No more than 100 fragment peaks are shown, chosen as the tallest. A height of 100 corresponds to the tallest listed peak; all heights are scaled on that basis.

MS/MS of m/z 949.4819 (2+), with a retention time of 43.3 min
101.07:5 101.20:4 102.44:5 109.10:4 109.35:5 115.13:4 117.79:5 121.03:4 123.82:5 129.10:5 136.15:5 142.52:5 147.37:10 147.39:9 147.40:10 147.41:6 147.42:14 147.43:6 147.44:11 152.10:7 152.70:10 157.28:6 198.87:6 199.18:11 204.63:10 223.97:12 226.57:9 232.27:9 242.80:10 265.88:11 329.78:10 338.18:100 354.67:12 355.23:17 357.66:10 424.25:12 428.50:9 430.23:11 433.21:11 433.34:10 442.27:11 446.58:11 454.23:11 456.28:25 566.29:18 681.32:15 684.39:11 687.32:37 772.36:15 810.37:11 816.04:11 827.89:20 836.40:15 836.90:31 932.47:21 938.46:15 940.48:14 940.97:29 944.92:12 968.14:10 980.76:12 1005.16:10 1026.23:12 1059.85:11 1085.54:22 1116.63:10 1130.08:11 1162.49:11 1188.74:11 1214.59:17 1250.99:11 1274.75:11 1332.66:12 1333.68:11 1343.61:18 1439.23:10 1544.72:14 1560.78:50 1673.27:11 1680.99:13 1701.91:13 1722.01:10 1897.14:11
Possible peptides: {"LLQSLEEFKEDIDYR": "firm, 99%"}
Modifications: none; Formula: C85H132N20O29; Calculated monoisotopic mass: 1896.9469 Da; Mass error: +1.2 ppm; Matched intensity: 40%; Bonds covered: 11 of 14; Stretches of unproven order: I12-D13, Y14-R15
Annotation: y2 (338.18); y4 (566.29); y5 (681.32); y6 (810.37); y7 (938.46); y8 (1085.54); y9 (1214.59); y10 (1343.61); y12++ (772.36); y13++ (836.40); b3 (355.23); b4 (442.27); b6 (684.39); b11 (1332.66); b13 (1560.78); y13-NH3++ (827.89); b4-H2O (424.25); a2 (199.18); precursor-H2O++ (940.48); precursor-NH3++ (940.97); imm(Q) (101.07)

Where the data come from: Conditions of this sample: run type: standard. Precursor fragmentation: HCD. Origin: chemical peptide synthesis.